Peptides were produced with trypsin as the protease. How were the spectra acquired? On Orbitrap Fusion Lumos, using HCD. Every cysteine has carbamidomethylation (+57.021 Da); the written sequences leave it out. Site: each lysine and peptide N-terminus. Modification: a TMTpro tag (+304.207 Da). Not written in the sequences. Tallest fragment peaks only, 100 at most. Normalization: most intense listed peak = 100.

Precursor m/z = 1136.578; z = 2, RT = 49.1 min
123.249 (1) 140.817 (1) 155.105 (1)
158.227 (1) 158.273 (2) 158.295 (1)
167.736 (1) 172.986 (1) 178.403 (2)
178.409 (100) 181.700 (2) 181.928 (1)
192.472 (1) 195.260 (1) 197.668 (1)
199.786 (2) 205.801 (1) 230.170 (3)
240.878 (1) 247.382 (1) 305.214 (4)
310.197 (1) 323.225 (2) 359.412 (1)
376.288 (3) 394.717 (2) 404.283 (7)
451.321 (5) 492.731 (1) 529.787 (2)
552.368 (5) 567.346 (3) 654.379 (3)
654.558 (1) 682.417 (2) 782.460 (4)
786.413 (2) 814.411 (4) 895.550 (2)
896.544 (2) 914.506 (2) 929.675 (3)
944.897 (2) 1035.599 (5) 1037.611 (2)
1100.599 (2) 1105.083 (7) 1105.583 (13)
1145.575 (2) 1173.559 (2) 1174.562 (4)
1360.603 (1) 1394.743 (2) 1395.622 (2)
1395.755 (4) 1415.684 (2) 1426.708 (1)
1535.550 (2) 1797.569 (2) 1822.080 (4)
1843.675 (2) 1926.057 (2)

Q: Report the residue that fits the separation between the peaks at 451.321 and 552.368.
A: Gap 101.047: threonine (T), residue mass 101.048.

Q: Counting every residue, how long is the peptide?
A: Residues: 14.

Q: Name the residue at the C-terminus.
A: It is lysine (K).

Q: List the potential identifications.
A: VYSCPFDGM(ox)ITETK
ID confidence: confident, 99%

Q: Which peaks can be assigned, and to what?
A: y1 +K (451.321), y2 +T (552.368), y4 +TE (782.460), y5 +I (895.550), b1 +V (404.283), b2 +Y (567.346), b3 +S (654.379), b4 +C (814.411), b7 +PFD (1173.559), y7-64 (1035.599), y10-64 (1394.743), b10-64 (1426.708), a1 (376.288), a4 (786.413), whole tag (305.214)

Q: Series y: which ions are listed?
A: y1, y2, y4 and y5.

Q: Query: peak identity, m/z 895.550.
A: Ion y5 is the peak at m/z 895.550: the last 5 residues (ITETK), charge 1+.

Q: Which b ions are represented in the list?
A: b1, b2, b3, b4 and b7.

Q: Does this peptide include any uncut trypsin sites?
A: Missed cleavages: none.